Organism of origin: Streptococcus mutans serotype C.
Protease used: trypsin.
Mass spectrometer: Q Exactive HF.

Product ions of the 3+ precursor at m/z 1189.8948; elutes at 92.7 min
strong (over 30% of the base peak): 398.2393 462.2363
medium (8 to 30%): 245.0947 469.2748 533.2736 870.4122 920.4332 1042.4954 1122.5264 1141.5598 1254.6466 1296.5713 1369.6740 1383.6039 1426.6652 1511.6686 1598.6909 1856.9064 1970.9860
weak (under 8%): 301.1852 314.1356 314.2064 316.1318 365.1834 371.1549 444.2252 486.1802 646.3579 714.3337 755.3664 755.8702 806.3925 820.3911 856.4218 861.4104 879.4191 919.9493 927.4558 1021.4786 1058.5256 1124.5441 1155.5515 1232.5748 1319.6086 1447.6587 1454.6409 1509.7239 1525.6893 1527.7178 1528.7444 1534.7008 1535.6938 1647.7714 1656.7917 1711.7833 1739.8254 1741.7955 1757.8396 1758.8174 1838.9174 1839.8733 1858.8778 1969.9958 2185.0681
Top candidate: TIVFNTNHDVLDGTETVISGASC[Propionamide]TTNC[Carbamidomethyl]LAPM[Oxidation]AK, 0.90
Precursor mass error: -1.8 ppm
Intensity explained: 88%
From protein: Glyceraldehyde-3-phosphate dehydrogenase (gapC, Q8DVV3)
Location: 131-163
Precursor neutral mass: 3566.663 Da
Assigned peaks: 245.0947 (internal PM[Oxidation]); 301.1852 (y3-CH4SO); 314.2064 (b3); 316.1318 (internal APM[Oxidation]); 365.1834 (y3); 398.2393 (y4-CH4SO); 444.2252 (y4-H2O); 462.2363 (y4); 469.2748 (y5-CH4SO); 533.2736 (y5); 646.3579 (y6); 755.3664 (b14-H2O^2); 755.8702 (b14-NH3^2); 806.3925 (y7); 820.3911 (b15-NH3^2); 870.4122 (b16-H2O^2); 879.4191 (b16^2); 919.9493 (b17-H2O^2); 920.4332 (y8); 927.4558 (b8); 1021.4786 (y9); 1042.4954 (b9); 1058.5256 (y10-CH4SO); 1122.5264 (y10); 1124.5441 (b10-NH3); 1141.5598 (b10); 1232.5748 (y11-CH4SO); 1254.6466 (b11); 1296.5713 (y11); 1319.6086 (y12-CH4SO); 1369.6740 (b12); 1383.6039 (y12); 1447.6587 (y14-CH4SO); 1454.6409 (y13); 1509.7239 (b14-H2O); 1511.6686 (y14); 1534.7008 (y15-CH4SO); 1535.6938 (y15-CH4SO iso1); 1598.6909 (y15); 1647.7714 (y16-CH4SO); 1656.7917 (b15); 1711.7833 (y16); 1739.8254 (b16-H2O); 1757.8396 (b16); 1839.8733 (b17-NH3); 1856.9064 (b17); 1969.9958 (b18); 1970.9860 (b18 iso1); 2185.0681 (b21)